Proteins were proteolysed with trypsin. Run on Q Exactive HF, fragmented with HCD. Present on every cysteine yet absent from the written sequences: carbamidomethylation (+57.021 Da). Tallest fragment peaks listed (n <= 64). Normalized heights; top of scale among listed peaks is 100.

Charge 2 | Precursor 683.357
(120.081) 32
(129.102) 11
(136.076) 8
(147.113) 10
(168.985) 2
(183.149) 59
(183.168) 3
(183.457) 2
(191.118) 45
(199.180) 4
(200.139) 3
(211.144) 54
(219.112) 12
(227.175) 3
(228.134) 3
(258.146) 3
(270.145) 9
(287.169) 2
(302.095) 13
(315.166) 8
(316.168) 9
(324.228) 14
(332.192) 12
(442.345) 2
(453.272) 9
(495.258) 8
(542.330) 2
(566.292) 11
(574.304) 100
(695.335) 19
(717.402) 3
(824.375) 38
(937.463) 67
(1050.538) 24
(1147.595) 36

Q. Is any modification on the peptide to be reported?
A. No, there is none to report.

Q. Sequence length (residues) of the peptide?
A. Residues: 12.

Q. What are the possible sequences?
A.
1) AFPLLEEAYGQK (99%)

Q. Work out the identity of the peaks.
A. immonium F (120.081) | y1-H2O (129.102) | immonium Y (136.076) | y1 (147.113) | PL-CO internal (183.149) | a2 (191.118) | LL-CO internal (199.180) | PL internal (211.144) | b2 (219.112) | LL internal (227.175) | y2-NH3 (258.146) | y3-NH3 (315.166) | b3 (316.168) | PLL internal (324.228) | y3 (332.192) | PLLE internal (453.272) | y4 (495.258) | b5 (542.330) | y5 (566.292) | y10^2+ (574.304) | y6 (695.335) | y7 (824.375) | y8 (937.463) | y9 (1050.538) | y10 (1147.595)

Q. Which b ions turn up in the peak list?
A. b2, b3 and b5.

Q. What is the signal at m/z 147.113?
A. It is y1 at m/z 147.113: the last residue (K), charge 1+.